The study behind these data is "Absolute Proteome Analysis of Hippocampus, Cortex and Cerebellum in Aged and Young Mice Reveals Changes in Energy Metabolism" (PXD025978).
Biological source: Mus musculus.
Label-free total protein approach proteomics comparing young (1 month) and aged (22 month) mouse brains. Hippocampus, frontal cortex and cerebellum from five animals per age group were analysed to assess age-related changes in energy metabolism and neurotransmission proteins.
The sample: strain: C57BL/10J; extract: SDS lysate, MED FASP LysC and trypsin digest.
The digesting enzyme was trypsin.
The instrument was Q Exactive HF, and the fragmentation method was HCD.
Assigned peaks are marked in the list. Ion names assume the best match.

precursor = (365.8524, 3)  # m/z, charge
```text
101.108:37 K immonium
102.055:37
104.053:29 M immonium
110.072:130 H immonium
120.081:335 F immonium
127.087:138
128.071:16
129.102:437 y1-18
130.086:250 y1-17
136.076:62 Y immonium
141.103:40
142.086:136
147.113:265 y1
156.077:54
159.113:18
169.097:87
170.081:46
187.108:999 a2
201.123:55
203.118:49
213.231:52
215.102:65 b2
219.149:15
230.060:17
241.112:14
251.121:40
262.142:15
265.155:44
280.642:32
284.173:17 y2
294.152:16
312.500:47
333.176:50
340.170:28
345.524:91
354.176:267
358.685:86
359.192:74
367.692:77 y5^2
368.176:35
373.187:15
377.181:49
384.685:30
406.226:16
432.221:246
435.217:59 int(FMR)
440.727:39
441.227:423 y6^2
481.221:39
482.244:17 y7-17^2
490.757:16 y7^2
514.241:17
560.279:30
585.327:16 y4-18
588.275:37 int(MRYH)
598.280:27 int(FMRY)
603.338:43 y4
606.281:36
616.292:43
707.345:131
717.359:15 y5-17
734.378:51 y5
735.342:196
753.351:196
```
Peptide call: DVFMRYHK (high)
Modified residues: none | Chemical formula: C50H74N14O12S | Mass error: +2.0 ppm | Bond coverage: 6 of 7 | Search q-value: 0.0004 | Species: Mus musculus | Measured neutral mass: 1094.535 Da